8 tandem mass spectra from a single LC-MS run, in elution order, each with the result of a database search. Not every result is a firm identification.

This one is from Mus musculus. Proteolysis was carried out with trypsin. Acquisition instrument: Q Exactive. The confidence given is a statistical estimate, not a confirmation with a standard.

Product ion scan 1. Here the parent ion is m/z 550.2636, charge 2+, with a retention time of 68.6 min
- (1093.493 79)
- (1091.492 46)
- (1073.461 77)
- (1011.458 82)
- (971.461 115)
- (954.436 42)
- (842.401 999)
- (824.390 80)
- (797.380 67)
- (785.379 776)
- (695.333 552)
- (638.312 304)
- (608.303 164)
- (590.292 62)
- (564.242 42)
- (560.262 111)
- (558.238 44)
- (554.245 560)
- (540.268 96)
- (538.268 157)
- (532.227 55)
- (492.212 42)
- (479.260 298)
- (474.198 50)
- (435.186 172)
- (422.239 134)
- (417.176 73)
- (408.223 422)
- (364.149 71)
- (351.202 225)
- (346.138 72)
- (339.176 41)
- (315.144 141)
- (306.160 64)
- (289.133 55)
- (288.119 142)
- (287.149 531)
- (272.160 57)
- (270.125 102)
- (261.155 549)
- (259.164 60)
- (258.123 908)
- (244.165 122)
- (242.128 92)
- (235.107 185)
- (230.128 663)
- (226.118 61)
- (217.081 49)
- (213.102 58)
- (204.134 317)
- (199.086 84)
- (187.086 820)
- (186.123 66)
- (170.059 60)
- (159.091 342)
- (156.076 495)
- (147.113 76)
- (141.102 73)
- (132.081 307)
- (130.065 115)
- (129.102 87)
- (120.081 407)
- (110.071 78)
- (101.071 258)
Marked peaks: 842.40 [y7]; 258.12 [b2]; 230.13 [a2]; 695.33 [y6]; 120.08 [Imm-F]; 159.09 [Imm-W]; 204.13 [y2]; 351.20 [y3]; 608.30 [y5]; 422.24 [y4]; 129.10 [y1-H2O]; 1011.46 [y8-NH3]; 824.39 [y7-H2O]; 147.11 [y1]; 186.12 [y2-H2O]; 590.29 [y5-H2O]
Candidates:
#1 AWFSE[+57.0215]AFGK (confidence 65%)
#2 AWFSEAFGK[+57.0215] (confidence 10%)
Too few site-determining ions to place the modification firmly.
Measured neutral mass: 1098.513 Da

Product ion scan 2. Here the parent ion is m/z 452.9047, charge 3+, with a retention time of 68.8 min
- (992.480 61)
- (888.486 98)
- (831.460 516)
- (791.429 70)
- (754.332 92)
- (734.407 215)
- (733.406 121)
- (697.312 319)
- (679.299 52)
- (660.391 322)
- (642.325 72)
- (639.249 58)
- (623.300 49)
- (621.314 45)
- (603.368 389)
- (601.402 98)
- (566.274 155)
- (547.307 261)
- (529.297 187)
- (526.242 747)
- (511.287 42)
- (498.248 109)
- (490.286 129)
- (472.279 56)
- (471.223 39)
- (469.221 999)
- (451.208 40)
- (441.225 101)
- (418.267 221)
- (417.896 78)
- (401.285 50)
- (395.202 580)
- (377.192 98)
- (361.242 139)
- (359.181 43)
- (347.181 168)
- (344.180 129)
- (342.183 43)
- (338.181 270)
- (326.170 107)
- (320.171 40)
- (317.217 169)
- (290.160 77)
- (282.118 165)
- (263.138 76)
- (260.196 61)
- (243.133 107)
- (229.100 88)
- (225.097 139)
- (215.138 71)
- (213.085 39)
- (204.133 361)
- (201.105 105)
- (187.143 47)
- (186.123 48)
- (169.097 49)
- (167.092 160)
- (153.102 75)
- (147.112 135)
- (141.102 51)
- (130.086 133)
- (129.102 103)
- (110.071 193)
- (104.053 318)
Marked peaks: 526.24 [b4]; 395.20 [b3]; 831.46 [y7]; 603.37 [y5]; 104.05 [Imm-M]; 734.41 [y6]; 110.07 [Imm-H]; 282.12 [b2]; 167.09 [a1]; 361.24 [y3]; 147.11 [y1]; 130.09 [y1-NH3]; 344.18 [internal LET]; 490.29 [y4]; 498.25 [a4]; 243.13 [internal LE]; 326.17 [internal LET-H2O]; 201.11 [internal MP-CO]; 129.10 [y1-H2O]; 377.19 [b3-H2O]; 754.33 [b6]; 229.10 [internal MP]; 215.14 [internal TL]; 260.20 [y2]; 472.28 [y4-H2O]; 623.30 [b5]; 187.14 [internal TL-CO]; 342.18 [internal LMP]; 471.22 [internal PMLE]
Candidates:
#1 [+57.0215]-HSLMPMLETLK (confidence 30%)
#2 HSLMPMLE[+57.0215]TLK (confidence 20%)
#3 H[+57.0215]SLMPMLETLK (confidence 15%)
Too few site-determining ions to place the modification firmly.
Measured neutral mass: 1355.692 Da

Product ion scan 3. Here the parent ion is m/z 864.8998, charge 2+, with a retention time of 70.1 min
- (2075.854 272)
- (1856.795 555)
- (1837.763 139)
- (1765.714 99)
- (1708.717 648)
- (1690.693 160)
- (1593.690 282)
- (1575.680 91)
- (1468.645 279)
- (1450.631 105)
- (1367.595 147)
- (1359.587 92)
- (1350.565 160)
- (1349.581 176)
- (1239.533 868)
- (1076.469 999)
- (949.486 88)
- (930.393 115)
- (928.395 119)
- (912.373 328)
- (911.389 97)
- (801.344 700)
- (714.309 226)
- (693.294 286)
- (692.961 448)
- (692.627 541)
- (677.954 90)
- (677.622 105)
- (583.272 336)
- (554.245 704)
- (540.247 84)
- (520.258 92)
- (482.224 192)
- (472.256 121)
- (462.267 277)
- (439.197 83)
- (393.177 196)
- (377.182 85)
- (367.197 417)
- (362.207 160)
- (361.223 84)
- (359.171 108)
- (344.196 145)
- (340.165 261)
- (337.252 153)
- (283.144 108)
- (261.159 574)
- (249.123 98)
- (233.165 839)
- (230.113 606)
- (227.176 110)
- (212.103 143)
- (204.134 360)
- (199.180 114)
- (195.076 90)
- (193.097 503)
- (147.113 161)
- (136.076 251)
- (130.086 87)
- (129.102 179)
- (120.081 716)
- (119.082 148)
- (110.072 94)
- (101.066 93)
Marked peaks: 1076.47 [y9]; 1239.53 [y10]; 233.17 [a2]; 120.08 [Imm-F]; 801.34 [y7]; 230.11 [internal TQ]; 261.16 [b2]; 367.20 [y3]; 204.13 [y2]; 583.27 [y5]; 912.37 [y8-NH3]; 1468.65 [y12]; 136.08 [Imm-Y]; 714.31 [y6]; 393.18 [internal TQY]; 482.22 [y4]; 129.10 [y1-H2O]; 1349.58 [y11-H2O]; 147.11 [y1]; 362.21 [b3]; 1350.57 [y11-NH3]; 1367.60 [y11]; 344.20 [b3-H2O]; 212.10 [internal TQ-H2O]; 472.26 [b4-H2O]; 359.17 [internal FTQ-H2O]; 1450.63 [y12-H2O]; 249.12 [internal FT]; 911.39 [y8-H2O]; 130.09 [y1-NH3]; 377.18 [internal FTQ]; 540.25 [internal FTQY]; 439.20 [internal QYF]
Candidates:
#1 LFTQYFQSMTDYGK (confidence 99%)
Formula: C80H113N17O24S
Bond coverage: 11 of 13
Measured neutral mass: 1727.785 Da

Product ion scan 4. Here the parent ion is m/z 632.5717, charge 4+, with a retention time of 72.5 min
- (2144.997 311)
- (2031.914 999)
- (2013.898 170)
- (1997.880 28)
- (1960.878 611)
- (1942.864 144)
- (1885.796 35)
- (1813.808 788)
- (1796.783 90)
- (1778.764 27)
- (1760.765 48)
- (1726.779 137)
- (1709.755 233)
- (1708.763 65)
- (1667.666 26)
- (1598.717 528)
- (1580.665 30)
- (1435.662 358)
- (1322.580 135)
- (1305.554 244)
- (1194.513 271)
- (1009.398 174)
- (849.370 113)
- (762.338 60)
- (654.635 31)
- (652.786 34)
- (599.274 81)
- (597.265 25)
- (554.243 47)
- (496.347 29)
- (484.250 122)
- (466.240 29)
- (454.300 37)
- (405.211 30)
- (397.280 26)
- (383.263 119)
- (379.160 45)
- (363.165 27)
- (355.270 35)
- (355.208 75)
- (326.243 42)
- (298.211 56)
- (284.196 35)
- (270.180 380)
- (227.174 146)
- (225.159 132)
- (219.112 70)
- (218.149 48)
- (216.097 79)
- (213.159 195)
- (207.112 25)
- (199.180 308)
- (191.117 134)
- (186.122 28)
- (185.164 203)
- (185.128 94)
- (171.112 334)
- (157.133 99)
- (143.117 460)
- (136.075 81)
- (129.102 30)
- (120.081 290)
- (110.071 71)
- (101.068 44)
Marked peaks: 2031.91 [y16]; 1813.81 [y14]; 1960.88 [y15]; 1598.72 [y12]; 143.12 [a2]; 270.18 [b3]; 1435.66 [y11]; 171.11 [b2]; 2145.00 [y17]; 199.18 [internal LI-CO]; 120.08 [Imm-F]; 1194.51 [y9]; 1305.55 [y10-NH3]; 1709.76 [y13-NH3]; 185.16 [internal LV-CO]; 213.16 [internal LV]; 1009.40 [y8]; 2013.90 [y16-H2O]; 227.17 [internal LI]; 1942.86 [y15-H2O]; 1726.78 [y13]; 1322.58 [y10]; 191.12 [internal AF-CO]; 484.25 [y4]; 383.26 [b4]; 849.37 [y7]; 157.13 [internal IA-CO]; 185.13 [internal IA]; 1796.78 [y14-NH3]; 599.27 [y5]; 136.08 [Imm-Y]; 216.10 [internal SQ]; 355.21 [y3]; 110.07 [Imm-H]; 219.11 [internal AF]; 1708.76 [y13-H2O]; 762.34 [y6]; 298.21 [internal LIA]; 218.15 [y2]; 379.16 [internal SQY]; 326.24 [internal LVL]; 355.27 [a4]; 652.79 [y10-H2O²⁺]; 405.21 [internal QYL]; 129.10 [y1-H2O]; 466.24 [y4-H2O]; 496.35 [b5]; 363.17 [internal FSQ]; 397.28 [internal VLIA]
Candidates:
#1 GLVLIAFSQYLQK[+57.0215]C[+57.0215]SYDEHAK (confidence 90%)
Formula: C114H175N29O34S
Bond coverage: 18 of 20
Measured neutral mass: 2526.258 Da

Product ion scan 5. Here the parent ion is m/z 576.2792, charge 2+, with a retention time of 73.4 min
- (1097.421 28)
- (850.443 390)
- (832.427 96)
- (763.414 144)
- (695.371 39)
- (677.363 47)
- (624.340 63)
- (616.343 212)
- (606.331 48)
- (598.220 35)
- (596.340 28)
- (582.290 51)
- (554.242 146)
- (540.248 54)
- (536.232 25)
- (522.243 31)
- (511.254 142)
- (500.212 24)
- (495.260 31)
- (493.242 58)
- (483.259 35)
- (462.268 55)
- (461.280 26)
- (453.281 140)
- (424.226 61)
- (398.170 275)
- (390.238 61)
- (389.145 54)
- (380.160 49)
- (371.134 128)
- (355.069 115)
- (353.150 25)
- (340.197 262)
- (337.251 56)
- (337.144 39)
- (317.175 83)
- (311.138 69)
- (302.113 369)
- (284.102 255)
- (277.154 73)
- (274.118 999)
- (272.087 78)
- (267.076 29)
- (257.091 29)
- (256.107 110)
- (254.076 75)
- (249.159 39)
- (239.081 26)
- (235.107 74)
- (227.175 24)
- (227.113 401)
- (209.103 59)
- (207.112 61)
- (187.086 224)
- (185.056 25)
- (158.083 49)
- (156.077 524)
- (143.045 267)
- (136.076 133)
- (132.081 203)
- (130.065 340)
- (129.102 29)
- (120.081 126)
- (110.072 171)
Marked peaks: 274.12 [a2]; 156.08 [y1]; 227.11 [y2]; 850.44 [y7]; 302.11 [b2]; 398.17 [internal SFY]; 340.20 [y3]; 284.10 [b2-H2O]; 616.34 [y5]; 110.07 [Imm-H]; 763.41 [y6]; 511.25 [internal SFYI]; 453.28 [y4]; 136.08 [Imm-Y]; 371.13 [b3-H2O]; 120.08 [Imm-F]; 832.43 [y7-H2O]; 235.11 [internal SF]; 277.15 [internal YI]; 311.14 [internal FY]; 207.11 [internal SF-CO]; 390.24 [internal YIL]; 209.10 [y2-H2O]; 389.15 [b3]; 380.16 [internal SFY-H2O]; 249.16 [internal YI-CO]; 227.18 [internal IL]
Candidates:
#1 DWSFYILAH (confidence 99%)
Formula: C57H74N12O14
Bond coverage: 7 of 8
Measured neutral mass: 1150.544 Da

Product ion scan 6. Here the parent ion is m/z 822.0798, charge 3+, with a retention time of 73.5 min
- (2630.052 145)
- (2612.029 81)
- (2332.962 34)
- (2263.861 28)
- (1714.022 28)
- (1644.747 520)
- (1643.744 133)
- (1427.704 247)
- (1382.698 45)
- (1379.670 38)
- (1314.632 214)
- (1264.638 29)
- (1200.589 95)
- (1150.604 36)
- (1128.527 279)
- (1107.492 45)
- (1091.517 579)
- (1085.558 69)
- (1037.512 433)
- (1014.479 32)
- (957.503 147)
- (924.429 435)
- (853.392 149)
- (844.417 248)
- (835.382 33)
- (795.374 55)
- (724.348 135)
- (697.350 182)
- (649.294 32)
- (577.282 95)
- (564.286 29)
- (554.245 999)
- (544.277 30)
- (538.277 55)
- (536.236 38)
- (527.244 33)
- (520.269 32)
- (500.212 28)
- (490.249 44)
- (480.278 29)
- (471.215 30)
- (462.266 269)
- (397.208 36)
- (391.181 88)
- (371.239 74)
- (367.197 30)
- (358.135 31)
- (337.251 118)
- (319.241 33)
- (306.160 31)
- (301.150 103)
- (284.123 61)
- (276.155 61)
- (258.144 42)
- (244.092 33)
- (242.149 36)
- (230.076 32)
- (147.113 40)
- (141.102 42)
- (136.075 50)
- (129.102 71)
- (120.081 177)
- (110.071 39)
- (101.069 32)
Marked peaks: 924.43 [y8]; 1037.51 [y9]; 844.42 [b7]; 1427.70 [b12]; 1314.63 [b11]; 697.35 [b6]; 120.08 [Imm-F]; 853.39 [y7]; 957.50 [b8]; 724.35 [y6]; 301.15 [b2]; 577.28 [y5]; 1200.59 [b10]; 391.18 [y3]; 129.10 [y1-H2O]; 1085.56 [b9]; 276.16 [y2]; 284.12 [b2-NH3]; 490.25 [y4]; 258.14 [y2-H2O]; 147.11 [y1]; 1379.67 [y12]; 242.15 [internal LQ]; 1150.60 [y10]; 397.21 [internal PEGL]; 244.09 [internal QD]; 835.38 [y7-H2O]; 527.24 [b4]; 230.08 [internal DN]; 358.14 [internal QDN]; 471.22 [internal LQDN]; 544.28 [internal PEGLF]; 1264.64 [y11]
Candidates:
#1 KD[+57.0215]PEGLFLQDNIIAEFSVDEK (confidence 45%)
#2 [+57.0215]-KDPEGLFLQDNIIAEFSVDEK (confidence 20%)
#3 K[+57.0215]DPEGLFLQDNIIAEFSVDEK (confidence 10%)
Too few site-determining ions to place the modification firmly.
Measured neutral mass: 2463.218 Da

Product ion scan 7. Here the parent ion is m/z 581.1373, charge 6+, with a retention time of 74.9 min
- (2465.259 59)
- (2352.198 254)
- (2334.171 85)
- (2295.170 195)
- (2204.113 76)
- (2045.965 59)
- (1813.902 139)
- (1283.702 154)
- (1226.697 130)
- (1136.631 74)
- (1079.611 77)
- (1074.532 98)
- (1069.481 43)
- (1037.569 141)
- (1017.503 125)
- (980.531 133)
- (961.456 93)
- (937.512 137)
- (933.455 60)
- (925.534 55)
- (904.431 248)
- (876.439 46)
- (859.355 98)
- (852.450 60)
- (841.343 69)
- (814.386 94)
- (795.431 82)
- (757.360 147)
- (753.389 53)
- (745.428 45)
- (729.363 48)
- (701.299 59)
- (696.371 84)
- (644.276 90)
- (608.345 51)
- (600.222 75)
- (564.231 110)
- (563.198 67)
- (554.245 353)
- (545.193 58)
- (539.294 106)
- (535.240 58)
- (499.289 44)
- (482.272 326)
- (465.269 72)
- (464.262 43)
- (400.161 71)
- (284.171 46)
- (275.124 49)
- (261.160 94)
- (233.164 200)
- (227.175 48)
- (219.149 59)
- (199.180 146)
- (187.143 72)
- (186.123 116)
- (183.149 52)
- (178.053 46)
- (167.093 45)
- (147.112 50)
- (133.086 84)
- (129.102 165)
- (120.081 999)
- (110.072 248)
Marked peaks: 120.08 [Imm-F]; 482.27 [y4]; 2352.20 [y20]; 110.07 [Imm-H]; 904.43 [b7]; 233.16 [internal FL-CO]; 129.10 [y1-H2O]; 1283.70 [y11]; 757.36 [b6]; 199.18 [internal II-CO]; 1037.57 [y9]; 980.53 [y8]; 1017.50 [b8]; 186.12 [internal GK]; 261.16 [internal FL]; 644.28 [b5]; 2334.17 [y20-H2O]; 1136.63 [y10]; 400.16 [b3]; 852.45 [y7]; 2465.26 [y21]; 753.39 [y6]; 147.11 [y1]; 729.36 [a6]; 227.18 [internal II]; 284.17 [y2]; 876.44 [a7]; 464.26 [y4-H2O]
Candidates:
#1 FDHPFLFIIFEEHTQSPIFVGKVVD[+57.0215]PTHK (confidence 25%)
#2 FDHPFLFIIFEEHTQSPIFVGK[+57.0215]VVDPTHK (confidence 20%)
#3 FDHPFLFIIFEEHTQSPLFVGK[+57.0215]VVDPTHK (confidence 20%)
Measured neutral mass: 3480.780 Da

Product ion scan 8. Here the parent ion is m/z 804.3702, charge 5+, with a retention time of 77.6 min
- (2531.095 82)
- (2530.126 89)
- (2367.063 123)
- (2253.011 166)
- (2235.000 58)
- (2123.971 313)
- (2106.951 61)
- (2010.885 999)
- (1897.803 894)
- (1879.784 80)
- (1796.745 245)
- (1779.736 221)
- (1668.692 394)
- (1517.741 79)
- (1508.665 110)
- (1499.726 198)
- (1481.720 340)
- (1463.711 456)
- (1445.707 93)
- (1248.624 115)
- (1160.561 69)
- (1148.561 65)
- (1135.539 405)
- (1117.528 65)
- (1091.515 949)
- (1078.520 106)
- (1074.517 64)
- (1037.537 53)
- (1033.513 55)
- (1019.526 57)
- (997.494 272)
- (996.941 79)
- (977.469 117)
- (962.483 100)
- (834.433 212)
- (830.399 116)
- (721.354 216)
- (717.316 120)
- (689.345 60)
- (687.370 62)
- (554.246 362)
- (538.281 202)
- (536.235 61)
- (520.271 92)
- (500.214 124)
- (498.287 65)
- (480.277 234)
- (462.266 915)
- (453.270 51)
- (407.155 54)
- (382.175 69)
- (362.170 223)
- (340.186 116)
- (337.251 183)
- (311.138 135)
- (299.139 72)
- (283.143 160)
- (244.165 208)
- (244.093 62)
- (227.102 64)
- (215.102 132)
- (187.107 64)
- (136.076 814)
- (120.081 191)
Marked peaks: 2010.89 [y17]; 1897.80 [y16]; 136.08 [Imm-Y]; 1668.69 [y14]; 2123.97 [y18]; 997.49 [b8]; 1796.75 [y15]; 1779.74 [y15-NH3]; 721.35 [b6]; 834.43 [b7]; 244.17 [y2]; 120.08 [Imm-F]; 2253.01 [y19]; 283.14 [a2]; 311.14 [b2]; 2367.06 [y20]; 340.19 [internal PEL]; 1508.67 [y13]; 2530.13 [y21]; 1879.78 [y16-H2O]; 996.94 [y17-H2O²⁺]; 1160.56 [b9]; 382.18 [b3]; 1148.56 [y10]; 227.10 [internal PE]; 244.09 [internal NE]; 2106.95 [y18-NH3]; 2235.00 [y19-H2O]; 407.16 [internal YNE]; 453.27 [internal PELL]
Candidates:
#1 FYAPELLYYAEQYNEILTQC[+57.0215]C[+57.0215]AEADKESC[+57.0215]LTPK (confidence 99%)
Formula: C178H265N41O59S3
Bond coverage: 17 of 32
Measured neutral mass: 4016.815 Da